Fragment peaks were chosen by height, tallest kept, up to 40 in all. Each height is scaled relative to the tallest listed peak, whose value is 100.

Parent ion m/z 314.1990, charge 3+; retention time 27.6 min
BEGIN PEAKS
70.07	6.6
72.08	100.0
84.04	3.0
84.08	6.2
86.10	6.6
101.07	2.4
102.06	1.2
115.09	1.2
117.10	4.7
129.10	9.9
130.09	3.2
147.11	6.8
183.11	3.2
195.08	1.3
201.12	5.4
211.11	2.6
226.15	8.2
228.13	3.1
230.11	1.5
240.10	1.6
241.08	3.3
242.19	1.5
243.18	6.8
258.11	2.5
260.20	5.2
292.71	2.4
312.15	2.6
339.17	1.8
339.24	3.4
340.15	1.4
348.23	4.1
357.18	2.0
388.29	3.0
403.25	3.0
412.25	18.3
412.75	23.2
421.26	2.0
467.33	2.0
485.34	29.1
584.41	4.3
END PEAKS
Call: VQEVPKLK, secure, 99%
Mods: none; Molecular formula: C43H77N11O12; Precursor mass error: -0.2 ppm; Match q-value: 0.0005; Source protein: Large ribosomal subunit protein eL18 (RPL18, Q07020); Location: 92-99; Protein's organism: Homo sapiens
Marked peaks: 147.11 [y1 +K]; 260.20 [y2 +L]; 388.29 [y3 +K]; 485.34 [y4 +P]; 243.18 [y4(2+)]; 584.41 [y5 +V]; 292.71 [y5(2+)]; 421.26 [y7(2+) +QE]; 228.13 [b2 +VQ]; 357.18 [b3 +E]; 129.10 [y1-18]; 130.09 [y1-17]; 242.19 [y2-18]; 467.33 [y4-18]; 348.23 [y6-18(2+)]; 412.25 [y7-18(2+)]; 412.75 [y7-17(2+)]; 211.11 [b2-17]; 339.17 [b3-18]; 340.15 [b3-17]; 226.15 [int(PK)]; 230.11 [int(QE-28)]; 240.10 [int(QE-18)]; 258.11 [int(QE)]; 339.24 [int(PKL)]; 70.07 [immonium P]; 72.08 [immonium V]; 84.04 [immonium E-18]; 84.08 [immonium K-17]; 86.10 [immonium L/I]; 101.07 [immonium Q]; 102.06 [immonium E]

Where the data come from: Species: Homo sapiens. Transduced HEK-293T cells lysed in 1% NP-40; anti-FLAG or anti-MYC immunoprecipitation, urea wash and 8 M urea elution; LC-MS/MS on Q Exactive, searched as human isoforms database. Experimental condition: strain: HEK-293T; material: cells. Digestion enzyme: trypsin. MS instrument: Q Exactive | fragmentation: HCD.